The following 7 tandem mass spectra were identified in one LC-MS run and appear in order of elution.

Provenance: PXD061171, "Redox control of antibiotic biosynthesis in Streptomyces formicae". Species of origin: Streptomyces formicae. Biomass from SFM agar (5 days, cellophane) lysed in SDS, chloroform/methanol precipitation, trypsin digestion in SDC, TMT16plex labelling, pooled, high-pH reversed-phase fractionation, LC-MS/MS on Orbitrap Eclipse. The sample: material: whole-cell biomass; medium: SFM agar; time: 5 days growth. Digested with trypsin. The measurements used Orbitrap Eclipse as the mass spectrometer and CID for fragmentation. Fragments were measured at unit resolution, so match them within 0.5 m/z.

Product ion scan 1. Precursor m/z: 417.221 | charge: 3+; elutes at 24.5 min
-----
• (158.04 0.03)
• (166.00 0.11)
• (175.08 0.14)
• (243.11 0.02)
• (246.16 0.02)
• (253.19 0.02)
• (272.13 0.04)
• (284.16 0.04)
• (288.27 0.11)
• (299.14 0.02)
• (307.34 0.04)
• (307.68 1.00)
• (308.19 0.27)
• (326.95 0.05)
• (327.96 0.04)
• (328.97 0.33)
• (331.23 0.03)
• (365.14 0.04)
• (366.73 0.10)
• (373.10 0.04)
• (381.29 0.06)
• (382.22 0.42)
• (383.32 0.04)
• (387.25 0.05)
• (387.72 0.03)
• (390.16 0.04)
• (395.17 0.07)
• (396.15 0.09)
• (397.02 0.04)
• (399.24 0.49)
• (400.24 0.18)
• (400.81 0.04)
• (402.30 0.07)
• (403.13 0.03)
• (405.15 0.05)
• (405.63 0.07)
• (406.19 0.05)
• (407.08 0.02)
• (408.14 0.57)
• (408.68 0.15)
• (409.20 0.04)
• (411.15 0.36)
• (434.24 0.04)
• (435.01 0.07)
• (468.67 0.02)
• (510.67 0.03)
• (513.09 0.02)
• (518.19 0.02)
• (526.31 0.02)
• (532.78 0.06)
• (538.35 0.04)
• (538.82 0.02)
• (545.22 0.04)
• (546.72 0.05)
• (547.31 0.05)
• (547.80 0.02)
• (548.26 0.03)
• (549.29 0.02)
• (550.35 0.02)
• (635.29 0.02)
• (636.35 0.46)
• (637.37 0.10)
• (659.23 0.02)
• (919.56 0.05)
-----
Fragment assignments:
| m/z | ion |
|---|---|
| 175.08 | y(1) +R |
| 331.23 | y(2) +R |
| 166.00 | y(2)²⁺ |
| 272.13 | y(4)²⁺ +PD |
| 307.68 | y(5)²⁺ +A |
| 365.14 | y(6)²⁺ +D |
| 408.68 | y(7)²⁺ +S |
| 434.24 | b(1) +(tmtpro)-E |
| 636.35 | b(3) +SD |
| 919.56 | b(6) +APD |
| 538.35 | b(7)²⁺ +R |
| 411.15 | prec-H2O³⁺ |
| 637.37 | b(3) 13C |
Top hit: (tmtpro)-ESDAPDRR
Confidence in the match: high
Lower-ranked matches: none
Explained intensity: 38%
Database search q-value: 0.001
Precursor neutral mass: 1248.641 Da

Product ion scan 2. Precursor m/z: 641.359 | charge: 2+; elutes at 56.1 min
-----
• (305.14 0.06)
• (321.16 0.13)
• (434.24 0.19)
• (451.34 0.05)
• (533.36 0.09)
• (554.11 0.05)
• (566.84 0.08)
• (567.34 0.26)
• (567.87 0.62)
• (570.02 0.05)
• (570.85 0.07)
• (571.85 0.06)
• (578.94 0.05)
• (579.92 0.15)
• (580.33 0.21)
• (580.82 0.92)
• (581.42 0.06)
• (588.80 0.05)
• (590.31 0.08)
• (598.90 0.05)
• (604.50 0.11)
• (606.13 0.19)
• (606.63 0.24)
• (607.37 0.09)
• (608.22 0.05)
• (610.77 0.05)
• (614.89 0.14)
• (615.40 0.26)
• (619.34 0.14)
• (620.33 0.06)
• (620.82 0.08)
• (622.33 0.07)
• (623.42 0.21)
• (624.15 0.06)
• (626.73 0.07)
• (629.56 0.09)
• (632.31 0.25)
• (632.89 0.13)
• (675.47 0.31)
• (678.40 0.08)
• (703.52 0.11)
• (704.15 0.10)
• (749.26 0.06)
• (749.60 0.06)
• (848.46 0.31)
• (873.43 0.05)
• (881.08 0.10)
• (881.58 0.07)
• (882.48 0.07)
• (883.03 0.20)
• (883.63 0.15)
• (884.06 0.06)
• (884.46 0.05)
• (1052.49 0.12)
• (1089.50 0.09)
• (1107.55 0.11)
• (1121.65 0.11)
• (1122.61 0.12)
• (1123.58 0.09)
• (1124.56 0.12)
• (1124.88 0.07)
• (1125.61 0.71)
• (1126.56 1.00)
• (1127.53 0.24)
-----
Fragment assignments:
| m/z | ion |
|---|---|
| 678.40 | y(6) |
| 749.26 | y(7) +A |
| 848.46 | y(8) +V |
| 434.24 | b(1) +(tmtpro)-E |
| 533.36 | b(2) +V |
| 604.50 | b(3) +A |
| 675.47 | b(4) +A |
| 873.43 | b(6) +PT |
| 1107.55 | b(8) +SF |
| 305.14 | y(2)-NH3 |
| 590.31 | y(5)-NH3 |
| 1089.50 | b(8)-H2O |
| 632.31 | prec-H2O²⁺ |
Top hit: (tmtpro)-EVAAPTSFR
Confidence in the match: fairly high
Lower-ranked matches: none
Explained intensity: 18%
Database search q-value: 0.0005
Precursor neutral mass: 1280.703 Da

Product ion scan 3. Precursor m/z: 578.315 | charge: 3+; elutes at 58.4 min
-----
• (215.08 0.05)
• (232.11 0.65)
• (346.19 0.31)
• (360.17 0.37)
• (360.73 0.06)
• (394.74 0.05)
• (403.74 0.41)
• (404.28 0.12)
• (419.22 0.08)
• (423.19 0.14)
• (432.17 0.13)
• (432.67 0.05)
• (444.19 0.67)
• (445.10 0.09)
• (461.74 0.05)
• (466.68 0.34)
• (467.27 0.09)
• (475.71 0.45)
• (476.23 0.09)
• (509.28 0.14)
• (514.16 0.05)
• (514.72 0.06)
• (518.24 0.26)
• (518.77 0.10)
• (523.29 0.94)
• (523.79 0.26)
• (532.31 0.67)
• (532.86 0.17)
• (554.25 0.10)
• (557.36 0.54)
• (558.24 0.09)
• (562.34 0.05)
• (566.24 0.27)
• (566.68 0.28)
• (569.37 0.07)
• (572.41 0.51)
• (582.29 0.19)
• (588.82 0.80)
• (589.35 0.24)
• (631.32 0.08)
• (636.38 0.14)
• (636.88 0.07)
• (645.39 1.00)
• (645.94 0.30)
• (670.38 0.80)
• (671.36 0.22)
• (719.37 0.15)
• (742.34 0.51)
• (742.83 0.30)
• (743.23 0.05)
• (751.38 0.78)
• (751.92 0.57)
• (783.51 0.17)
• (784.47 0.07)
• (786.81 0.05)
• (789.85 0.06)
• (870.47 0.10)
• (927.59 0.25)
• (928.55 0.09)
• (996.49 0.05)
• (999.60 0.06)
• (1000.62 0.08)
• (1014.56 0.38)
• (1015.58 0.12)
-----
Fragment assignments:
| m/z | ion |
|---|---|
| 232.11 | y(2) +GR |
| 444.19 | y(4) +PD |
| 557.36 | y(5) +L |
| 670.38 | y(6) +L |
| 783.51 | y(7) +I |
| 870.47 | y(8) +S |
| 927.59 | y(9) +G |
| 1014.56 | y(10) +S |
| 419.22 | b(1) +(tmtpro)-N |
| 582.29 | b(2) +Y |
| 719.37 | b(3) +H |
| 360.17 | b(3)²⁺ |
| 403.74 | b(4)²⁺ +S |
| 432.17 | b(5)²⁺ +G |
| 475.71 | b(6)²⁺ +S |
| 532.31 | b(7)²⁺ +I |
| 588.82 | b(8)²⁺ +L |
| 645.39 | b(9)²⁺ +L |
| 751.38 | b(11)²⁺ +PD |
| 215.08 | y(2)-NH3 |
| 996.49 | y(10)-H2O |
| 466.68 | b(6)-H2O²⁺ |
| 523.29 | b(7)-H2O²⁺ |
| 636.38 | b(9)-H2O²⁺ |
| 554.25 | a(2) |
| 572.41 | prec-H2O³⁺ |
| 445.10 | y(4) 13C |
| 558.24 | y(5) 13C |
| 671.36 | y(6) 13C |
| 784.47 | y(7) 13C |
| 928.55 | y(9) 13C |
| 1015.58 | y(10) 13C |
Top hit: (tmtpro)-NYHSGSILLPDGR
Confidence in the match: high
Lower-ranked matches: none
Explained intensity: 69%
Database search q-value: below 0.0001
Precursor neutral mass: 1731.923 Da

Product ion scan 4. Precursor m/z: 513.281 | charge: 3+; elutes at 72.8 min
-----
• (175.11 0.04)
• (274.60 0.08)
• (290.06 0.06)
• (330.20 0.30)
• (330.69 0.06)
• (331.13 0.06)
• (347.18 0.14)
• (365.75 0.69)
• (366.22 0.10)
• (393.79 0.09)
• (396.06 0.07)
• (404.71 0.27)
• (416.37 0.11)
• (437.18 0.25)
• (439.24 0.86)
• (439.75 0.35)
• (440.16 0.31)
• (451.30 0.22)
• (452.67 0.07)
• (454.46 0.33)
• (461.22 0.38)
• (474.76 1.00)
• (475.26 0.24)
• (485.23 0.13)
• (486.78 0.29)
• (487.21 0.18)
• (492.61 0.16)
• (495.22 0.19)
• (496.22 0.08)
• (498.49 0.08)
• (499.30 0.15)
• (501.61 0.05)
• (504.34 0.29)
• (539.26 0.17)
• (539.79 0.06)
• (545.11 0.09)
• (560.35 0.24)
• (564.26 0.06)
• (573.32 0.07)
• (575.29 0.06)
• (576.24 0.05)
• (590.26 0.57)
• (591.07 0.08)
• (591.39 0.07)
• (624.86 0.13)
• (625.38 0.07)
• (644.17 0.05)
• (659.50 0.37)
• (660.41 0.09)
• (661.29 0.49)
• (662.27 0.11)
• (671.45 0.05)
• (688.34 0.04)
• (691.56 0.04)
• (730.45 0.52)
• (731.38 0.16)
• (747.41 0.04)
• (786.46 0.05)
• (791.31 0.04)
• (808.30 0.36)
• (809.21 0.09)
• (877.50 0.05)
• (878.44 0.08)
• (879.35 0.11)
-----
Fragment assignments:
| m/z | ion |
|---|---|
| 175.11 | y(1) +R |
| 290.06 | y(2) +D |
| 347.18 | y(3) +G |
| 461.22 | y(4) +N |
| 590.26 | y(5) +E |
| 661.29 | y(6) +A |
| 808.30 | y(7) +F |
| 404.71 | y(7)²⁺ |
| 879.35 | y(8) +A |
| 560.35 | b(3) +(tmtpro)-ALA |
| 659.50 | b(4) +V |
| 730.45 | b(5) +A |
| 877.50 | b(6) +F |
| 439.24 | b(6)²⁺ |
| 474.76 | b(7)²⁺ +A |
| 539.26 | b(8)²⁺ +E |
| 624.86 | b(10)²⁺ +NG |
| 791.31 | y(7)-NH3 |
| 591.07 | y(5) 13C |
| 660.41 | b(4) 13C |
| 662.27 | y(6) 13C |
| 731.38 | b(5) 13C |
| 809.21 | y(7) 13C |
Top hit: (tmtpro)-ALAVAFAENGDR
Confidence in the match: high
Lower-ranked matches: none
Explained intensity: 52%
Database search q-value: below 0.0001
Precursor neutral mass: 1536.821 Da

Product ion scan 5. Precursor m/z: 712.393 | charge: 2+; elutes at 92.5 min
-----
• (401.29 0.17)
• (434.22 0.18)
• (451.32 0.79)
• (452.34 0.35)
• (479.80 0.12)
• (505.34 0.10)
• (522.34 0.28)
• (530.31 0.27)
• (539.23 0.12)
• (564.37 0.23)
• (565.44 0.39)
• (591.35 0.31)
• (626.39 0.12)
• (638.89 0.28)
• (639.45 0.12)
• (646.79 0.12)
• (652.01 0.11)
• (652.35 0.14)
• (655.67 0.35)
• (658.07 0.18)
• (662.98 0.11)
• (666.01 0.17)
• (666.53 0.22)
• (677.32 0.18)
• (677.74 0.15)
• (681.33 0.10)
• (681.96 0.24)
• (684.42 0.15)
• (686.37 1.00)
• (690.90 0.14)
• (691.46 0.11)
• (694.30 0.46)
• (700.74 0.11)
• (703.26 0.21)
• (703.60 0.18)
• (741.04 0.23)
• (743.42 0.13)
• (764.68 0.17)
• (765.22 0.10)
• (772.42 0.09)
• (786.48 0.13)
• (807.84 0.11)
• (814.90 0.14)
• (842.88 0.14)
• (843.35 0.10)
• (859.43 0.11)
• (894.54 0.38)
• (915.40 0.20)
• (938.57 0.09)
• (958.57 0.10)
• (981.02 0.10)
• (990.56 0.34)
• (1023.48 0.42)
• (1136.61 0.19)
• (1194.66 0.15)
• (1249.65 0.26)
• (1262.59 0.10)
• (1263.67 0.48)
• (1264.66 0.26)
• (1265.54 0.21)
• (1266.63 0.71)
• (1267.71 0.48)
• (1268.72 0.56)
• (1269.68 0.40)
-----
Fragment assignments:
| m/z | ion |
|---|---|
| 401.29 | y(3) +ILR |
| 530.31 | y(4) +E |
| 772.42 | y(6) +LE |
| 990.56 | y(8) +SM |
| 434.22 | b(1) +(tmtpro)-E |
| 652.35 | b(3) +SM |
| 894.54 | b(5) +LE |
| 1023.48 | b(6) +E |
| 1136.61 | b(7) +I |
| 1249.65 | b(8) +L |
| 703.26 | prec-H2O²⁺ |
Top hit: (tmtpro)-ESMLEEILR
Confidence in the match: high
Lower-ranked matches: none
Explained intensity: 17%
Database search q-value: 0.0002
Precursor neutral mass: 1422.771 Da

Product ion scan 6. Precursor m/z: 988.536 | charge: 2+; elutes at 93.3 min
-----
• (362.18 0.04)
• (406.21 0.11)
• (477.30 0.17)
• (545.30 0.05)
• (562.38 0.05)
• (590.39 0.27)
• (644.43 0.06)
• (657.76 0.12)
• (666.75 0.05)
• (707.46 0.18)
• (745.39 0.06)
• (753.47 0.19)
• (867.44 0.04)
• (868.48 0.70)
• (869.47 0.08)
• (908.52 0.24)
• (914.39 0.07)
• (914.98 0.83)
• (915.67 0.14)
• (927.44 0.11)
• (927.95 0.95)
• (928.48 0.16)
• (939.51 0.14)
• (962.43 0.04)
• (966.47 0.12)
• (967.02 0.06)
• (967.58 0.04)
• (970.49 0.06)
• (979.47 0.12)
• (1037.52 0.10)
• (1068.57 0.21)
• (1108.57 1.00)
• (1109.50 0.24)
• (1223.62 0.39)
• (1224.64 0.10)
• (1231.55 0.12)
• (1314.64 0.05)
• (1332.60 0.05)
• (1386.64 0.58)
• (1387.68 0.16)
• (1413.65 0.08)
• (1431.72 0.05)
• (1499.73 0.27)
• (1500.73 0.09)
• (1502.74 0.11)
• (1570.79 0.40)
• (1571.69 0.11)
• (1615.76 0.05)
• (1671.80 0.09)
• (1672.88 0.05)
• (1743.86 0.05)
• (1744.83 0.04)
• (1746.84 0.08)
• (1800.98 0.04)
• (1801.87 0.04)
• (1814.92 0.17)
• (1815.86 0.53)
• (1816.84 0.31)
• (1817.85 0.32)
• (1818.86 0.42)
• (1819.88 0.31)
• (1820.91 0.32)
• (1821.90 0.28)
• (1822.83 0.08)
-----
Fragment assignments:
| m/z | ion |
|---|---|
| 545.30 | y(5) |
| 644.43 | y(6) +V |
| 745.39 | y(7) +T |
| 908.52 | y(8) +Y |
| 1037.52 | y(9) +E |
| 1108.57 | y(10) +A |
| 1223.62 | y(11) +D |
| 1386.64 | y(12) +Y |
| 1499.73 | y(13) +L |
| 1570.79 | y(14) +A |
| 406.21 | b(1) +(tmtpro)-T |
| 477.30 | b(2) +A |
| 590.39 | b(3) +L |
| 753.47 | b(4) +Y |
| 868.48 | b(5) +D |
| 939.51 | b(6) +A |
| 1068.57 | b(7) +E |
| 1231.55 | b(8) +Y |
| 1332.60 | b(9) +T |
| 1431.72 | b(10) +V |
| 1502.74 | b(11) +A |
| 1615.76 | b(12) +L |
| 1314.64 | b(9)-H2O |
| 1413.65 | b(10)-H2O |
| 562.38 | a(3) |
| 979.47 | prec-H2O²⁺ |
| 869.47 | b(5) 13C |
| 1109.50 | y(10) 13C |
| 1224.64 | y(11) 13C |
| 1387.68 | y(12) 13C |
| 1500.73 | y(13) 13C |
| 1571.69 | y(14) 13C |
Top hit: (tmtpro)-TALYDAEYTVALVSR
Confidence in the match: high
Lower-ranked matches: none
Explained intensity: 51%
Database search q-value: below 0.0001
Precursor neutral mass: 1975.057 Da

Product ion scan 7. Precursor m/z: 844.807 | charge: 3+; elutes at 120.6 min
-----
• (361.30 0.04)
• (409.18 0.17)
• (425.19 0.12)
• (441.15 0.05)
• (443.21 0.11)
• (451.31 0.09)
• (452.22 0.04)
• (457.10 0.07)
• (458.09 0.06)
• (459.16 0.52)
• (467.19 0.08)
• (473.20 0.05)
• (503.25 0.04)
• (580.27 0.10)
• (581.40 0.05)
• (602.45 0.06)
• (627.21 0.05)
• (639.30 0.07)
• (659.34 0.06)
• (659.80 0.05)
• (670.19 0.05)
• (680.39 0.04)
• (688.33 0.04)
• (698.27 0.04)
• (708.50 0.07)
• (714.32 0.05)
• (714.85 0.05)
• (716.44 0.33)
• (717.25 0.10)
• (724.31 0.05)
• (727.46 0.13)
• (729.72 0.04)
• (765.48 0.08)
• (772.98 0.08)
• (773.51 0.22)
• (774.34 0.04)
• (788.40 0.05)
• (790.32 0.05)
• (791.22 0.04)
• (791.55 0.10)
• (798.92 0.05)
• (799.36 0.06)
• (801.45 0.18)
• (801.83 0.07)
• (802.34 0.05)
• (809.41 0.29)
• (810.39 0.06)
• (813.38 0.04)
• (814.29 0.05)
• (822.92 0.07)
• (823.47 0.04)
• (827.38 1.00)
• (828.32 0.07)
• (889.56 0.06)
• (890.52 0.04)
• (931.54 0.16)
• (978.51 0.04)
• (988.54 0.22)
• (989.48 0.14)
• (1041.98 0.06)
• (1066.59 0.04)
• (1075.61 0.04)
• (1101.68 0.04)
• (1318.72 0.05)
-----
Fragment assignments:
| m/z | ion |
|---|---|
| 451.31 | y(1) +K(tmtpro) |
| 580.27 | y(2) +E |
| 727.46 | y(3) +F |
| 931.54 | y(5) +GF |
| 988.54 | y(6) +G |
| 1101.68 | y(7) +I |
| 503.25 | b(2) +(tmtpro)-VV |
| 602.45 | b(3) +V |
| 889.56 | b(6) +STV |
| 1075.61 | b(7) +W |
| 659.34 | b(10)²⁺ +NGA |
| 716.44 | b(12)²⁺ +GG |
| 772.98 | b(13)²⁺ +I |
| 801.45 | b(14)²⁺ +G |
| 581.40 | y(2) 13C |
| 890.52 | b(6) 13C |
| 989.48 | y(6) 13C |
Top hit: (tmtpro)-VVVSTVWNGAGGIGGFFEK(tmtpro)
Confidence in the match: high
Lower-ranked matches: none
Explained intensity: 28%
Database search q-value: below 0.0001
Precursor neutral mass: 2531.399 Da